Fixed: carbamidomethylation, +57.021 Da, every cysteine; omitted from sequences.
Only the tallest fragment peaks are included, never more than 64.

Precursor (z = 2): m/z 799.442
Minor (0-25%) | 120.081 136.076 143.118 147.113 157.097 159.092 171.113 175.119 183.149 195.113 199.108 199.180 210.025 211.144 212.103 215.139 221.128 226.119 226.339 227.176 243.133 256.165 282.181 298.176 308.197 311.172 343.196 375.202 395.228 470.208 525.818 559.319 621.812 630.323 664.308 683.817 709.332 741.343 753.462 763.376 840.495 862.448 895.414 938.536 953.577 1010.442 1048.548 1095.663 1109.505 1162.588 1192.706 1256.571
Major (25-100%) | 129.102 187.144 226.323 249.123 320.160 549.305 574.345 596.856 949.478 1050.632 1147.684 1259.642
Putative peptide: TFAMPPLSPSLIAPR (confident)
Monoisotopic mass: 1596.8698 Da; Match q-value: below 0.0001; Species: Rattus norvegicus; Measured neutral mass: 1596.869 Da
Explained peaks: 175.119 [y1]; 753.462 [y7]; 840.495 [y8]; 953.577 [y9]; 1050.632 [y10]; 525.818 [y10++]; 1147.684 [y11]; 574.345 [y11++]; 249.123 [b2]; 320.160 [b3]; 221.128 [a2]; 282.181 [internal-IAP]; 298.176 [internal-PLS]; 308.197 [internal-PPL]; 395.228 [internal-PPLS]; 120.081 [Imm-F]

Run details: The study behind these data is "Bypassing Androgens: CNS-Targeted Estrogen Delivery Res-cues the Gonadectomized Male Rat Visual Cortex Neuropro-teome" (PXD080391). The sample material stems from Rattus norvegicus. The proteins underwent trypsin digestion. Spectra from Orbitrap Exploris 480.